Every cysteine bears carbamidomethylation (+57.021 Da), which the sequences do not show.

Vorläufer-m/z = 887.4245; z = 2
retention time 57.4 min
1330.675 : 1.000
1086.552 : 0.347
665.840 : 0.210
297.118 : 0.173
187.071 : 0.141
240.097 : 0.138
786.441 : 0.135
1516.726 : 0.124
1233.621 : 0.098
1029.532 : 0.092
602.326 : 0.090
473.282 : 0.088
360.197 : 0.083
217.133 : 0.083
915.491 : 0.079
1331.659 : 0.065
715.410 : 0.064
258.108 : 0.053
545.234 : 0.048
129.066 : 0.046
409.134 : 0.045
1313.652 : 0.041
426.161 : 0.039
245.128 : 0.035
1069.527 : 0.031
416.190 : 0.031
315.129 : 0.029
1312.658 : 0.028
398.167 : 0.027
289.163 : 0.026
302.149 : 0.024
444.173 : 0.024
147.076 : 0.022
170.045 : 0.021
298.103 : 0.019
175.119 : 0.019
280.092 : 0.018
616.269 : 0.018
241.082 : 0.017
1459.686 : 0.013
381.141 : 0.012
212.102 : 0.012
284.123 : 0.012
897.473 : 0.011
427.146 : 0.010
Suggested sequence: EQGEPFGNEALELANR
Estimated confidence: 99%
Next best: none in contention
Calculated mass: 1772.8329 Da
Explained intensity: 93%
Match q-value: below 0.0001
Source protein: Probable endonuclease LCL3 (SMACR_05033, A0A8S9A2R0)
Residues the ladder does not order: E1-Q2
Identified fragments:
- 1330.675: y12
- 1086.552: y10
- 665.840: y12^2
- 297.118: b3-H2O
- 187.071: int. GE
- 240.097: b2-H2O
- 786.441: y7
- 1516.726: y14
- 1233.621: y11
- 1029.532: y9
- 602.326: y5
- 473.282: y4
- 360.197: y3
- 217.133: int. PF-CO
- 915.491: y8
- 715.410: y6
- 258.108: b2
- 545.234: int. PFGNE
- 1313.652: y12-NH3
- 426.161: b4-H2O
- 245.128: int. PF
- 1069.527: y10-NH3
- 416.190: int. PFGN
- 315.129: b3
- 1312.658: y12-H2O
- 289.163: y2
- 302.149: int. PFG
- 444.173: b4
- 298.103: b3-NH3
- 175.119: y1
- 616.269: int. PFGNEA
- 241.082: b2-NH3
- 284.123: int. GEP
- 897.473: y8-H2O
- 427.146: b4-NH3

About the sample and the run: In terms of species, the sample is from Sordaria macrospora. Sample conditions: strain: R19027 (wild type); genotype: wild type; genome: PRJNA391581; material: mycelium; time: 7 days; medium: BMM liquid medium; method: trypsin digestion, pH 8. Digestion was done with trypsin.